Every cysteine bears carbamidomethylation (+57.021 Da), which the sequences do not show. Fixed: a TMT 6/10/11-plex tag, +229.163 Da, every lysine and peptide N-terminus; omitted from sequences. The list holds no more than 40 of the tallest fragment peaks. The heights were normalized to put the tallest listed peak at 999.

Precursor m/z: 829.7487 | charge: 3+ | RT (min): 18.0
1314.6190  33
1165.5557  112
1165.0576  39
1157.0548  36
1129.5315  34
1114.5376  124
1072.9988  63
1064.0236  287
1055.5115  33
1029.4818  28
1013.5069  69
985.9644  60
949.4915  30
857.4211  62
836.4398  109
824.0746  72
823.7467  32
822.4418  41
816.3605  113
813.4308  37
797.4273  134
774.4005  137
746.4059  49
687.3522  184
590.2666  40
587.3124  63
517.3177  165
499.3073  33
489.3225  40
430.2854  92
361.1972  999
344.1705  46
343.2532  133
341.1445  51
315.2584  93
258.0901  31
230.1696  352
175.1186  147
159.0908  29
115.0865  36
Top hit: ISSPCPQDAEKPENDWR - 0.99
Chemical formula: C101[13C]8H169N27[15N]2O35S | Calculated monoisotopic mass: 2486.2266 Da | Bonds covered: 10 of 16 | Protein: Sorbin and SH3 domain containing 1 (SORBS1, A0A8V0ZRL0) | Protein positions: 85-101 | Protein's organism: Gallus gallus | Observed mass: 2486.224 Da
Annotation: Imm-W (159.0908) | y1 (175.1186) | tag ion (230.1696) | internal-PC (258.0901) | a1 (315.2584) | internal-PQD (341.1445) | b1 (343.2532) | y2-NH3 (344.1705) | y2 (361.1972) | b2 (430.2854) | a3 (489.3225) | b3-H2O (499.3073) | b3 (517.3177) | y7++ (587.3124) | y4 (590.2666) | y9++ (687.3522) | a5 (746.4059) | b5 (774.4005) | y6 (816.3605) | precursor-H2O+++ (823.7467) | precursor-NH3+++ (824.0746) | b11++ (836.4398) | y12++ (857.4211) | b13++ (949.4915) | y14++ (985.9644) | y15++ (1029.4818) | b15-NH3++ (1055.5115) | b15++ (1064.0236) | y16++ (1072.9988) | b8 (1114.5376) | b16++ (1157.0548) | b10 (1314.6190)

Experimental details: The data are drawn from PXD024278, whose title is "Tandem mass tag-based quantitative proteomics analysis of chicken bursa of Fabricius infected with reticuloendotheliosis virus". Sample origin: Gallus gallus. Proteolysis was carried out with trypsin. MS instrument: Q Exactive Plus | fragmentation: HCD.